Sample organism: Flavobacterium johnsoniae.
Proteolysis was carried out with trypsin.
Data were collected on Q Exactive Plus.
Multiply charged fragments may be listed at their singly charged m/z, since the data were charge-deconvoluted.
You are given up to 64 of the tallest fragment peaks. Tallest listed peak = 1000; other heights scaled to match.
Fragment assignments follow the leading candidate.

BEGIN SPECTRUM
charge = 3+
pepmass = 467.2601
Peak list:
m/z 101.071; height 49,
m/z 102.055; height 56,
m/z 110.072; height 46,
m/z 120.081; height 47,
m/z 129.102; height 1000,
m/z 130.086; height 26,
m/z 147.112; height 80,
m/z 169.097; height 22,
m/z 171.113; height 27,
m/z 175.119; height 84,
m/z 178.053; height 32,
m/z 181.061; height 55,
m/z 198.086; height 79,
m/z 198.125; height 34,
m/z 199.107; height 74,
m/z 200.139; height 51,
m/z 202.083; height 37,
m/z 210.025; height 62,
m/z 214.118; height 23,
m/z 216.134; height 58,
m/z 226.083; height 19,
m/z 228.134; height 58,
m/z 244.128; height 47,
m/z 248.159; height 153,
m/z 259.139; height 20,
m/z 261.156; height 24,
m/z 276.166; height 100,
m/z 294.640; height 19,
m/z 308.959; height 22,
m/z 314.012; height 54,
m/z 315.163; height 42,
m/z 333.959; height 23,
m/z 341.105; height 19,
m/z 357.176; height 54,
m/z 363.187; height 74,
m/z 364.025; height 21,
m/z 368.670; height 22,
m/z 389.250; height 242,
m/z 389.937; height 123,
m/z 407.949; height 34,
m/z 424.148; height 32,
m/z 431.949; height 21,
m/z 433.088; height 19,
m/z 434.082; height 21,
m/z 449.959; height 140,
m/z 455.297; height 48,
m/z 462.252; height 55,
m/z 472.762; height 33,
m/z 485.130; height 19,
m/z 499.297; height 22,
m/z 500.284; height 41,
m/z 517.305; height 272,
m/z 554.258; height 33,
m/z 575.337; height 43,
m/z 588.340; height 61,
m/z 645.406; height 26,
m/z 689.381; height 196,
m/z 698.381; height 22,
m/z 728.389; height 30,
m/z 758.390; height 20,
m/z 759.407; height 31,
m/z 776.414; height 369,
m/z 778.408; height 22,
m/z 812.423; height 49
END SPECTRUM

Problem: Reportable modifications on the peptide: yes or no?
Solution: The answer is no.

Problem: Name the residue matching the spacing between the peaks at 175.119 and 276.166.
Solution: The difference is 101.047, which corresponds to threonine (T), residue mass 101.048.

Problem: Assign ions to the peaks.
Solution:
517.305 y4
389.250 y3
276.166 y2
175.119 y1
588.340 y5
102.055 immonium E
357.176 internal NLE
812.423 b7
101.071 immonium Q
455.297 b4
500.284 y4-NH3
698.381 b6
499.297 y4-H2O
259.139 y2-NH3

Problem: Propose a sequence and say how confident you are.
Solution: {"KVNLENNAQITR": "99%"}

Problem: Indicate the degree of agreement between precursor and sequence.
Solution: The m/z should be 467.2599 in theory, so the error is +0.4 ppm.

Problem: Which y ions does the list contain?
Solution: y1, y2, y3, y4 and y5.

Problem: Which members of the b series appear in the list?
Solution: b4, b6 and b7.

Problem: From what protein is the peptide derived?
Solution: RemA (remA, A5FLS4), residues 1420 to 1431.